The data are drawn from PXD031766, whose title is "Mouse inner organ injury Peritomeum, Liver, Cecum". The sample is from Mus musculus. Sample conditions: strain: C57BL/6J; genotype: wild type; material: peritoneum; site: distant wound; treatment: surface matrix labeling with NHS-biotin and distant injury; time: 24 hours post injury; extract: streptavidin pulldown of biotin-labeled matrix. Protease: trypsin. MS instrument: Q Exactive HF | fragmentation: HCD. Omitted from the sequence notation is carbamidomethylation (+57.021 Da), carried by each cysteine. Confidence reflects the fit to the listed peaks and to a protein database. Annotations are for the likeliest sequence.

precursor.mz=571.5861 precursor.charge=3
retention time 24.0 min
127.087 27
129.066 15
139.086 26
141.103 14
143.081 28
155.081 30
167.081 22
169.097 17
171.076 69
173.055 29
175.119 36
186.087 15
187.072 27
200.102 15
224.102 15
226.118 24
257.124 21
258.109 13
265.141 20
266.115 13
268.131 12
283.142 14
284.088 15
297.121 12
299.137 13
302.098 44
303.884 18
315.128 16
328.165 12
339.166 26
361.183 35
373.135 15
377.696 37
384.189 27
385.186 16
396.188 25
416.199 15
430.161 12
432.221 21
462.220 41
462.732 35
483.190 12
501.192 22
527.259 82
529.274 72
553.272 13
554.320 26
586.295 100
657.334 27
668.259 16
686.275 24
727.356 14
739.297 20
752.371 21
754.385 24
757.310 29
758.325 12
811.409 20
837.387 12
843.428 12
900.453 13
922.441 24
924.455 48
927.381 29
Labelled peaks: none made
Match: not identified